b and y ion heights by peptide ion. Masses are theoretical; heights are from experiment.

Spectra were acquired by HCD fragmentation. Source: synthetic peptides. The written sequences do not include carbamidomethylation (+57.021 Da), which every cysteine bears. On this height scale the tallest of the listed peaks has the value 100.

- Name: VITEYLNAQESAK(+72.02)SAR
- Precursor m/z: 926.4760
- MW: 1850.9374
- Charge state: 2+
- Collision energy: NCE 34
175.119:22 "y1+",
213.160:24 "b2+",
246.156:5 "y2+",
314.207:9 "b3+",
333.188:20 "y3+",
443.250:13 "b4+",
533.304:14 "y4+",
604.341:11 "y5+",
606.313:7 "b5+",
691.373:33 "y6+",
820.416:31 "y7+",
948.474:50 "y8+",
1019.512:58 "y9+",
1133.555:100 "y10+",
1246.639:70 "y11+",
1409.702:35 "y12+",
1538.745:13 "y13+",
1639.792:19 "y14+"

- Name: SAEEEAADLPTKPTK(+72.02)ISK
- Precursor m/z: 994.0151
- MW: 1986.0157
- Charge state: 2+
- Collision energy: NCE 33
147.113:8 "y1+",
159.076:26 "b2+",
234.145:25 "y2+",
288.119:26 "b3+",
347.229:12 "y3+",
417.162:22 "b4+",
536.324:6 "y9++",
546.204:19 "b5+",
547.345:9 "y4+",
592.866:2 "y10++",
617.241:17 "b6+",
648.393:4 "y5+",
685.898:5 "y12++",
688.278:9 "b7+",
721.417:4 "y13++",
745.445:69 "y6+",
785.938:4 "y14++",
803.305:16 "b8+",
850.459:3 "y15++",
873.540:12 "y7+",
914.981:3 "y16++",
916.389:6 "b9+",
974.588:9 "y8+",
1071.641:100 "y9+",
1184.725:27 "y10+",
1299.752:25 "y11+",
1370.789:21 "y12+",
1441.826:15 "y13+",
1570.869:4 "y14+"

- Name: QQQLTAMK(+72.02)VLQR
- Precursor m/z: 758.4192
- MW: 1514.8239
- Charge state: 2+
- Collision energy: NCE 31
175.119:55 "y1+",
257.124:35 "b2+",
303.178:19 "y2+",
416.262:20 "y3+",
423.747:4 "y6++",
459.265:1 "y7++",
515.330:23 "y4+",
566.331:1 "y9++",
715.446:100 "y5+",
801.392:5 "b7+",
846.487:45 "y6+",
917.524:45 "y7+",
1001.508:1 "b8+",
1018.571:89 "y8+",
1131.655:63 "y9+",
1259.714:53 "y10+"

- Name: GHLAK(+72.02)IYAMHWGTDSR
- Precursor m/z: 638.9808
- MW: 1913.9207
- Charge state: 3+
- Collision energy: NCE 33
175.119:15 "y1+",
195.088:100 "b2+",
262.151:84 "y2+",
290.166:6 "b5++",
308.172:34 "b3+",
346.708:2 "b6++",
377.178:3 "y3+",
379.209:10 "b4+",
429.696:11 "y7++",
463.758:1 "b8++",
478.226:4 "y4+",
495.217:6 "y8++",
530.735:3 "y9++",
535.247:35 "y5+",
579.325:13 "b5+",
597.808:4 "b10++",
612.267:7 "y10++",
668.809:6 "y11++",
692.409:13 "b6+",
719.358:13 "b12++",
721.326:52 "y6+",
768.867:8 "y12++",
769.882:2 "b13++",
804.385:14 "y13++",
827.396:3 "b14++",
855.472:5 "b7+",
858.385:27 "y7+",
860.927:11 "y14++",
926.509:10 "b8+",
989.426:15 "y8+",
1057.550:9 "b9+",
1060.463:19 "y9+",
1194.609:2 "b10+",
1223.526:29 "y10+",
1336.610:12 "y11+"

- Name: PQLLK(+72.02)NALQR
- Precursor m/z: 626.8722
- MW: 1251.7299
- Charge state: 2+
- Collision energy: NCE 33
175.119:32 "y1+",
226.119:85 "b2+",
303.178:8 "y2+",
339.203:38 "b3+",
416.262:9 "y3+",
452.287:8 "b4+",
487.299:12 "y4+",
514.317:3 "y8++",
601.342:39 "y5+",
652.403:5 "b5+",
801.458:56 "y6+",
837.483:3 "b7+",
914.542:71 "y7+",
1027.626:100 "y8+",
1155.684:19 "y9+"